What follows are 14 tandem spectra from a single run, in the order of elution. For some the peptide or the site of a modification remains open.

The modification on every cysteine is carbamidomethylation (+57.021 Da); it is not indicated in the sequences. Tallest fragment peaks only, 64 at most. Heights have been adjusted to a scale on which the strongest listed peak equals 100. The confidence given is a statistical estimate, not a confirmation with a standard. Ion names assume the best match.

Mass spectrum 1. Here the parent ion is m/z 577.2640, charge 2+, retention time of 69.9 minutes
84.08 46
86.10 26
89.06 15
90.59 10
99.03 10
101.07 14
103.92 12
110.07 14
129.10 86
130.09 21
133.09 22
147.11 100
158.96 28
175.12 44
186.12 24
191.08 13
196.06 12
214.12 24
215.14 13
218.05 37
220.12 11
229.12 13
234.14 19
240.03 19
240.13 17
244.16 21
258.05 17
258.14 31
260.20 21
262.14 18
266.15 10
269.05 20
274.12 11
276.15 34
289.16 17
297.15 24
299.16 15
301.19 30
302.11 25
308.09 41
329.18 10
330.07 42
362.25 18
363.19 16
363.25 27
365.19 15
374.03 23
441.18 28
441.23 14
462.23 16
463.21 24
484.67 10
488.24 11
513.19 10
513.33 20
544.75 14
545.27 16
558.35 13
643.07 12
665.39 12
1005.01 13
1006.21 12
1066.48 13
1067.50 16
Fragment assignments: y1 (147.11); y2 (276.15); y3 (363.19); b2 (258.14); y1-H2O (129.10); y1-NH3 (130.09); y5-NH3 (488.24); b2-H2O (240.13); K-NH3 immonium (84.08)
Matches:
  KEEMMAASEK (prob. 55%)

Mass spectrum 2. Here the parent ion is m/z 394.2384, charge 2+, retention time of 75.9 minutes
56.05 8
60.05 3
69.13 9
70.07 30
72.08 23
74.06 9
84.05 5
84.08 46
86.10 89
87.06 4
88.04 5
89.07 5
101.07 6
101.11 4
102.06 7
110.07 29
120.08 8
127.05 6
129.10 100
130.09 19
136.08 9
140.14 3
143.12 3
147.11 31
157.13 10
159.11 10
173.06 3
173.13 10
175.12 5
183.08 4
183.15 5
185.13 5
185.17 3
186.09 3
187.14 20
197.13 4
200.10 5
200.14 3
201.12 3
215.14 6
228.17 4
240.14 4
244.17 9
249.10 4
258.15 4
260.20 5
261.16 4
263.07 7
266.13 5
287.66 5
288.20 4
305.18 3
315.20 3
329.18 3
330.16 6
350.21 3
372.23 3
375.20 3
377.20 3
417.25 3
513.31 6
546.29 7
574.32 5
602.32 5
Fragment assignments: y1 (147.11); y4 (372.23); b2 (228.17); b3 (315.20); b5 (513.31); y1-H2O (129.10); y1-NH3 (130.09); y3-NH3 (258.15); a1 (101.11); S immonium (60.05); P immonium (70.07); V immonium (72.08); T immonium (74.06); K-NH3 immonium (84.08)
Matches:
  KVSTPAGK (prob. 60%)

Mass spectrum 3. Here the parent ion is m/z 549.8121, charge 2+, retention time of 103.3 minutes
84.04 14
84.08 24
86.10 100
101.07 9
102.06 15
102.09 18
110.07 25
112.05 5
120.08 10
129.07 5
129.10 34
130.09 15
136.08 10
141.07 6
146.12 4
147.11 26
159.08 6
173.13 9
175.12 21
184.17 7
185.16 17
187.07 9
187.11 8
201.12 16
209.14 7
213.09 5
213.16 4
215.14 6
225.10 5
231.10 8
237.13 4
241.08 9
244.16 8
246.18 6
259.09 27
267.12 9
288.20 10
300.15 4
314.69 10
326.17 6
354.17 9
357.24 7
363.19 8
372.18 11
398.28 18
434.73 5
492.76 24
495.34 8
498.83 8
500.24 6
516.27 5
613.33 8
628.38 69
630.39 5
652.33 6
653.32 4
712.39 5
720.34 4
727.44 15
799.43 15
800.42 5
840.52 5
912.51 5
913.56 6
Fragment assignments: y1 (147.11); y6 (630.39); y7 (727.44); y1-H2O (129.10); y1-NH3 (130.09); E-H2O immonium (84.04); K-NH3 immonium (84.08); E immonium (102.06)
Matches:
  KENPVVVADK (prob. 65%)

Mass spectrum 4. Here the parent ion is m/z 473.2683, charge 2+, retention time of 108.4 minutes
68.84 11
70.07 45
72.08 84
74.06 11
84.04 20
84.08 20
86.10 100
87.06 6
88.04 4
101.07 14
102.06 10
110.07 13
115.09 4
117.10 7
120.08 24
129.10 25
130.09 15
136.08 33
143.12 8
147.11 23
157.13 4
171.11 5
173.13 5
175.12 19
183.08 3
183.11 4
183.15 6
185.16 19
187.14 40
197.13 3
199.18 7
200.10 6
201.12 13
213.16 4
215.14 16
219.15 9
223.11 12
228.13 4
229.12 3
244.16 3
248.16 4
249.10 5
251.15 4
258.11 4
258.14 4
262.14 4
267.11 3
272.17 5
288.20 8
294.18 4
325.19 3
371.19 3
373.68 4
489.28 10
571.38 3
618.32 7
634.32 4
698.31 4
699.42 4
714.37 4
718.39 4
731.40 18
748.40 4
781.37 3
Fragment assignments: y1 (175.12); y4 (489.28); y5 (618.32); y6 (731.40); b2 (215.14); y6-NH3 (714.37); b2-H2O (197.13); a1 (74.06); a2 (187.14); V immonium (72.08); E-H2O immonium (84.04); L/I immonium (86.10); Q immonium (101.07); E immonium (102.06)
Matches:
  TLLESQVR (prob. 45%)

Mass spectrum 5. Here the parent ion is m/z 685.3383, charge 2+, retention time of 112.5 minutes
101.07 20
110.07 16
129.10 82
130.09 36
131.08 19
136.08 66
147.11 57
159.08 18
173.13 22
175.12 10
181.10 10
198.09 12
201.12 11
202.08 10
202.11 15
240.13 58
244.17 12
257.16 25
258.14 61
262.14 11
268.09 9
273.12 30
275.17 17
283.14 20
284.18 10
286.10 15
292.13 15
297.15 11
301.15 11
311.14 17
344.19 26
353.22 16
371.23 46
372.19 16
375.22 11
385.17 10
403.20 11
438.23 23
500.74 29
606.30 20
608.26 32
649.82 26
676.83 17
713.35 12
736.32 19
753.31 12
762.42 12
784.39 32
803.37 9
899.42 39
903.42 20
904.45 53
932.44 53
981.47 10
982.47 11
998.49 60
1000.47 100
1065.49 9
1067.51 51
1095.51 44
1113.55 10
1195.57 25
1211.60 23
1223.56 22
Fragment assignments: y1 (147.11); y2 (275.17); y3 (438.23); b8 (932.44); b9 (1095.51); b10 (1223.56); y1-H2O (129.10); y1-NH3 (130.09); y2-H2O (257.16); y2-NH3 (258.14); b3-NH3 (283.14); a8 (904.45); a9 (1067.51); a10 (1195.57); prec-NH3++ (676.83); Q immonium (101.07); Y immonium (136.08)
Matches:
  KGNRM[+15.9949]PMTYQK (prob. 35%)
  KGNRMPM[+15.9949]TYQK (prob. 20%)
The site of the modification is ambiguous.
Looks chimeric with: EKIPPNWEETK [z=2] - b3 (371.23); y7 (903.42); y8 (1000.47); y9 (1113.55)

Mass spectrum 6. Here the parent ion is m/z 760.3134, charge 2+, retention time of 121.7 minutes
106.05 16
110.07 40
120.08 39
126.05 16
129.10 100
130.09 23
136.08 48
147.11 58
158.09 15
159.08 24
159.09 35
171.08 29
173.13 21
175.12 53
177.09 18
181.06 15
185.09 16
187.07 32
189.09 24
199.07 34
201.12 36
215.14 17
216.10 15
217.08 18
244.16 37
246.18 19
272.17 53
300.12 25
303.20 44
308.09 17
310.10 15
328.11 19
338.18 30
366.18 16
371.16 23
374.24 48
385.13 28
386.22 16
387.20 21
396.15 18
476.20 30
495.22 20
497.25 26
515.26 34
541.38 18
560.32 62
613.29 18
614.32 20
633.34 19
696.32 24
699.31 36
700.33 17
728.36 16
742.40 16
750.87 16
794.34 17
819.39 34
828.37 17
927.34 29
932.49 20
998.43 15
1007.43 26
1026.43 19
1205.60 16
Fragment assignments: y1 (106.05); y2 (177.09); y5 (476.20); b2 (217.08); y2-H2O (159.08); b2-H2O (199.07); b3-H2O (328.11); b4-H2O (385.13); b8-H2O (927.34); b9-H2O (1026.43); a2 (189.09); H immonium (110.07); F immonium (120.08)
Matches:
  ESEGFEEHVPSDAS (prob. 75%)

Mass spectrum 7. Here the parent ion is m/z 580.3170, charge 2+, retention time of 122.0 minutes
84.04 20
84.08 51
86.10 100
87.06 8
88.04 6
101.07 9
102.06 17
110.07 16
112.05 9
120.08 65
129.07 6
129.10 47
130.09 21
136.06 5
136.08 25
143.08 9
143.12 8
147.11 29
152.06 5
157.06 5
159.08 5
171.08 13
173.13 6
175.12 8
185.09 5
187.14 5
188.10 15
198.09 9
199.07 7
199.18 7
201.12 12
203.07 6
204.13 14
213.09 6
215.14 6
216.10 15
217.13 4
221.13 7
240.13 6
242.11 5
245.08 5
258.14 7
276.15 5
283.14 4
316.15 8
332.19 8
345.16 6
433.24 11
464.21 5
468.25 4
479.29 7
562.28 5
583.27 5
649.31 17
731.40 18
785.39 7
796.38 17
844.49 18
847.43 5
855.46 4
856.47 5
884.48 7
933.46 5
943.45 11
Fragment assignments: y1 (147.11); y2 (276.15); y6 (731.40); y7 (844.49); y8++ (479.29); b2 (203.07); b3 (316.15); b8 (884.48); y1-H2O (129.10); y1-NH3 (130.09); y2-H2O (258.14); b5-H2O (468.25); E-H2O immonium (84.04); K-NH3 immonium (84.08); L/I immonium (86.10); D immonium (88.04); E immonium (102.06)
Matches:
  SDIIGRLEEK (prob. 70%)

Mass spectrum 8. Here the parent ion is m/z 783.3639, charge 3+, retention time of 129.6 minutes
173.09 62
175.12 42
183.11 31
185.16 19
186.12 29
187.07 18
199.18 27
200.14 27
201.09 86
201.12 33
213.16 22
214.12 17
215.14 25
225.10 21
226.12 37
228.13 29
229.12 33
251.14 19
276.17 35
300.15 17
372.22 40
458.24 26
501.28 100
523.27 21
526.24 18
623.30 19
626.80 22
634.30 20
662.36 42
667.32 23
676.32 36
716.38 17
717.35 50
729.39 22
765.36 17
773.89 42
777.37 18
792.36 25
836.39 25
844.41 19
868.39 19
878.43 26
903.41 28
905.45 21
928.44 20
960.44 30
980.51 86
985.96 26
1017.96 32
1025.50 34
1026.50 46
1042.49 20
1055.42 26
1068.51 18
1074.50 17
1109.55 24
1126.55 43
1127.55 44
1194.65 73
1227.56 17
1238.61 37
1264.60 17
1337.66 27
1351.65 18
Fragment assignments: y4 (526.24); y10 (1227.56); y15++ (868.39); y17++ (960.44); y18++ (1017.96); y19++ (1074.50); b2 (201.09); y15-CH4SO++ (836.39); y17-CH4SO++ (928.44); y18-CH4SO++ (985.96); y19-CH4SO++ (1042.49); b13-NH3++ (667.32); b17-NH3++ (903.41); a2 (173.09)
Matches:
  AELDALDAQHGKTDDIEM[+15.9949]MTK (prob. 45%)
  AELDALDAQHGKTDDIEMM[+15.9949]TK (prob. 45%)
The site of the modification is ambiguous.

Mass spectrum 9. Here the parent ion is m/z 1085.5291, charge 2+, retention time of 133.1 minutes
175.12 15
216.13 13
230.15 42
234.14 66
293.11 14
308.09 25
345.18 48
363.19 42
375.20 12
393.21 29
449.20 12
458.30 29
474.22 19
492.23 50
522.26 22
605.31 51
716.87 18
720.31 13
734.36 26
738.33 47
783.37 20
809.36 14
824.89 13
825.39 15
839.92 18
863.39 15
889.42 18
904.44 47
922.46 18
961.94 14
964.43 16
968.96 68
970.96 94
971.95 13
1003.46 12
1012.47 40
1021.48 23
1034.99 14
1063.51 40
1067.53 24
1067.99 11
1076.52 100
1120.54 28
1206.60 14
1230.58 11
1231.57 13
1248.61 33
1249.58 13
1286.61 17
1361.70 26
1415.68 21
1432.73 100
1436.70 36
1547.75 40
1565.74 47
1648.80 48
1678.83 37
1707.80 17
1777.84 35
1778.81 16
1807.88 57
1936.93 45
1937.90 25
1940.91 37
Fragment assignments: y2 (234.14); y3 (363.19); y4 (492.23); y5 (605.31); y6 (734.36); y7 (863.39); y9 (1120.54); y10 (1248.61); y11 (1361.70); y12 (1432.73); y12++ (716.87); y13 (1547.75); y14 (1648.80); y14++ (824.89); y15 (1777.84); y15++ (889.42); y16 (1940.91); y16++ (970.96); b2 (230.15); b3 (393.21); b4 (522.26); b6 (738.33); b7 (809.36); b8 (922.46); b10 (1206.60); b12 (1436.70); b13 (1565.74); b13++ (783.37); b14 (1678.83); b14++ (839.92); b15 (1807.88); b15++ (904.44); b16 (1936.93); b16++ (968.96); b17++ (1012.47); y2-H2O (216.13); y3-H2O (345.18); y4-H2O (474.22); y10-H2O (1230.58); y10-NH3 (1231.57); y16-H2O++ (961.94); b3-H2O (375.20); b6-H2O (720.31); b17-H2O++ (1003.46); prec-H2O++ (1076.52); internal YE (293.11); y14++ isotope (825.39)
Matches:
  TKYETDAIQRTEELEESK (prob. 99%)
Bond coverage: 16 of 17

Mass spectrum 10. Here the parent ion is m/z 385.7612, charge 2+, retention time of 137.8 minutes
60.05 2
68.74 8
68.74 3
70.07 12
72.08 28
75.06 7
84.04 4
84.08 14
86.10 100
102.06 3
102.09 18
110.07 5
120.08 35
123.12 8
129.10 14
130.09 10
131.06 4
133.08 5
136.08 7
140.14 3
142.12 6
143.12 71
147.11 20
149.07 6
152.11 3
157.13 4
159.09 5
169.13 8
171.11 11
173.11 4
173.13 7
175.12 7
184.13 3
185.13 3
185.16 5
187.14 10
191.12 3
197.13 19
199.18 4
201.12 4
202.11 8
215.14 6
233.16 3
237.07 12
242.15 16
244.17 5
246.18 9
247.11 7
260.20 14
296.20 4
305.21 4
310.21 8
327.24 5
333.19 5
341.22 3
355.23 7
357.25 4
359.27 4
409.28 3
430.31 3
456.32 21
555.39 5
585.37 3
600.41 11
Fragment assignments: y1 (147.11); y2 (246.18); y3 (359.27); y4 (430.31); y6 (600.41); y7++ (357.25); b2 (171.11); b4 (341.22); y1-H2O (129.10); y1-NH3 (130.09); a2 (143.12); internal LA-CO (157.13); internal LA (185.13); internal GLA (242.15); internal IGLA (355.23); V immonium (72.08); K-NH3 immonium (84.08); L/I immonium (86.10)
Matches:
  GIGLAIVK (prob. 85%)
Bond coverage: 6 of 7

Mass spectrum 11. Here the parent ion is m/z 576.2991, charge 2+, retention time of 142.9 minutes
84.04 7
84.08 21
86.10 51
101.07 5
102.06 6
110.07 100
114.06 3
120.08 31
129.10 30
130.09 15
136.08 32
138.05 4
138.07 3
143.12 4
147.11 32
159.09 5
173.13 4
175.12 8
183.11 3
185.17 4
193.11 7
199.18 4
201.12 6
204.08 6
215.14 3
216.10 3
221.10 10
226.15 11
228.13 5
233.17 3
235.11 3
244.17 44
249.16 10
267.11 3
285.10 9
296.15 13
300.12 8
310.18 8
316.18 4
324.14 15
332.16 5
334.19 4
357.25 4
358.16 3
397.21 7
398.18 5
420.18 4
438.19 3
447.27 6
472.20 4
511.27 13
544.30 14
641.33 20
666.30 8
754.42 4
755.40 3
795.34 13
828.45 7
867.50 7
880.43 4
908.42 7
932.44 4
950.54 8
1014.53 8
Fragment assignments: y1 (147.11); y2 (244.17); y3 (357.25); y7 (828.45); y8 (1014.53); b2 (324.14); b3 (438.19); b5 (666.30); b6 (795.34); b7 (908.42); y1-H2O (129.10); y1-NH3 (130.09); y2-H2O (226.15); b3-H2O (420.18); a2 (296.15); a7 (880.43); internal NL (228.13); internal LDE (358.16); internal NLDE (472.20); E-H2O immonium (84.04); K-NH3 immonium (84.08); L/I immonium (86.10); E immonium (102.06); H immonium (110.07); W immonium (159.09)
Matches:
  HWNLDELPK (prob. 90%)
Bond coverage: 7 of 8
Looks chimeric with: HM[+15.9949]LLPFSYK [z=2] - b2 (285.10); y2 (310.18); y3 (397.21); b4 (511.27); y5 (641.33); y7 (867.50)

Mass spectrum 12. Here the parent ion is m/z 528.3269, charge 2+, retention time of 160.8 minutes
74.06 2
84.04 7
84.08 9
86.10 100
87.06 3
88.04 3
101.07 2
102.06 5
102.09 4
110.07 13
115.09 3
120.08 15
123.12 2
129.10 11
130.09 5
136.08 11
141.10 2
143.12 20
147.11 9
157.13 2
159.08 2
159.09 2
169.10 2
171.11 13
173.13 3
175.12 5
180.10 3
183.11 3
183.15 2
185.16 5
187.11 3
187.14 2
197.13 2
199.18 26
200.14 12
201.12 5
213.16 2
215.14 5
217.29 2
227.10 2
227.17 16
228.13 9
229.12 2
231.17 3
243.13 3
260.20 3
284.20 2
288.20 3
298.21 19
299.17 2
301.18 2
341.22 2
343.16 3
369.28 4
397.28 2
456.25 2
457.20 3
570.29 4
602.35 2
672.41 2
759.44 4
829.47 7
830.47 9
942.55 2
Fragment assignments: y1 (147.11); y2 (260.20); y5 (602.35); y7 (829.47); y8 (942.55); b2 (227.17); b3 (341.22); y1-H2O (129.10); y1-NH3 (130.09); a2 (199.18); internal NID (343.16); internal NIDN (457.20); K-NH3 immonium (84.08); L/I immonium (86.10); N immonium (87.06); D immonium (88.04)
Matches:
  IINIDNIIK (prob. 75%)

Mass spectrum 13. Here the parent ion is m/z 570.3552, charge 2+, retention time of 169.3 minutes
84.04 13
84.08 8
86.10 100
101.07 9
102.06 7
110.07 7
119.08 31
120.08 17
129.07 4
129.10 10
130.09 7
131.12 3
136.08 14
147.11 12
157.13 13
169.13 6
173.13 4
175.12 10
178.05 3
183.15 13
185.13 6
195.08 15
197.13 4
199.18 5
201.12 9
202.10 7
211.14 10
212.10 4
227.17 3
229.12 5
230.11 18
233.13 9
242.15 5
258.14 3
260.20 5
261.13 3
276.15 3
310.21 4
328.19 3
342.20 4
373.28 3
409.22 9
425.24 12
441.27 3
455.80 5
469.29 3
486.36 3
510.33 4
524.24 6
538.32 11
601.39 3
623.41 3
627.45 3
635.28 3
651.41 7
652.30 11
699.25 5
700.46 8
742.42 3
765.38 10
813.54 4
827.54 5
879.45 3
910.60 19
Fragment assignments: y1 (147.11); y2 (260.20); y3 (373.28); y4 (486.36); y5 (601.39); y6 (700.46); y7 (813.54); y8 (910.60); y8++ (455.80); b2 (230.11); y1-H2O (129.10); y1-NH3 (130.09); b2-H2O (212.10); internal PIV (310.21); internal IVD (328.19); internal DIL (342.20); internal PIVD (425.24); internal IVDI (441.27); internal PIVDI (538.32); Q-NH3 immonium (84.04); K-NH3 immonium (84.08); L/I immonium (86.10); Q immonium (101.07)
Matches:
  TQPIVDILLK (prob. 98%)
Bond coverage: 8 of 9

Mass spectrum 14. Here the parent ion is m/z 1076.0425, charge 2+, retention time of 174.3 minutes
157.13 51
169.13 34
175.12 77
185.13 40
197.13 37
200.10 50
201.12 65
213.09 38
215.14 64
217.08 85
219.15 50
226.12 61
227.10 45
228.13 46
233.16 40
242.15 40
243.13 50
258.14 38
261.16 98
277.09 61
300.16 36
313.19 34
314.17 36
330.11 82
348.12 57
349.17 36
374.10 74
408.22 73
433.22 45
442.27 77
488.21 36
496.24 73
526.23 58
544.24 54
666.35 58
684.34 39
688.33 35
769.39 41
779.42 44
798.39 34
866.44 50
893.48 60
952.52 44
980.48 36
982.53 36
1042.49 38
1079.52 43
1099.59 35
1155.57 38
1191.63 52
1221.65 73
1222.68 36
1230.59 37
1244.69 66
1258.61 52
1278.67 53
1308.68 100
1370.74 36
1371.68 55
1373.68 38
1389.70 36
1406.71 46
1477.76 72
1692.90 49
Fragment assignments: y2 (261.16); y3 (408.22); y6 (769.39); y10 (1221.65); y11 (1308.68); b2 (185.13); b3 (242.15); y11-CH4SO (1244.69); a2 (157.13)
Matches:
  LAGPDM[+15.9949]EISPLELM[+15.9949]TIFNK (prob. 85%)
Bond coverage: 7 of 18

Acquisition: Organism of origin: Danio rerio. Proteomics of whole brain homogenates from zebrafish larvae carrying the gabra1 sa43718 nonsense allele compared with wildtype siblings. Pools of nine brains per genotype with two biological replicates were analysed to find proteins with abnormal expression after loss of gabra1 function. Sample conditions: material: whole brain homogenate. For digestion, trypsin was used. The experiment used Q Exactive as its mass spectrometer.